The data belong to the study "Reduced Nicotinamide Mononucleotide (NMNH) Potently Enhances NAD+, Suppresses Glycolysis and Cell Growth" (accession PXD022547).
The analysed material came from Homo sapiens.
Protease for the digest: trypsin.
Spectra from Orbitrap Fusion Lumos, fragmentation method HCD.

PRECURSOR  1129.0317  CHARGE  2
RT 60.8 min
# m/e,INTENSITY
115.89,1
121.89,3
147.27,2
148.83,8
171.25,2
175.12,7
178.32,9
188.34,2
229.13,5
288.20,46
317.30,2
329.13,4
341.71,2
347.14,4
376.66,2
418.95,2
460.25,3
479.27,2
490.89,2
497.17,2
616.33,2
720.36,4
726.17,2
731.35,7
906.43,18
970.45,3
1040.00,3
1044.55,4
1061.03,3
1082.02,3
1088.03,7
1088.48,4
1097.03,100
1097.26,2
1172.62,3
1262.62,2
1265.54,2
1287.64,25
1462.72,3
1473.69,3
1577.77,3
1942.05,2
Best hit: C(+57.02)SVIRDSLLQDGEFSM(+15.99)DLR
Assignment confidence: 0.99
Elemental formula: C93H153N27O34S2; Monoisotopic mass: 2256.0515 Da; Precursor mass error: -1.2 ppm; Intensity explained: 73%; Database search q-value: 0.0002; Measured neutral mass: 2256.049 Da; Order not shown by the fragments: C1-V3, I4-D6, S7-L9, G12-E13, F14-D17
Annotated peaks: 175.12 (y1) | 288.20 (y2) | 329.13 (b3-H2O) | 347.14 (b3) | 497.17 (internal FSM(+15.99)D) | 720.36 (y6-CH4SO) | 731.35 (b6) | 906.43 (y8-CH4SO) | 1044.55 (b9) | 1097.03 (p-CH4SO^2) | 1172.62 (b10) | 1287.64 (b11) | 1462.72 (y13-CH4SO) | 1473.69 (b13)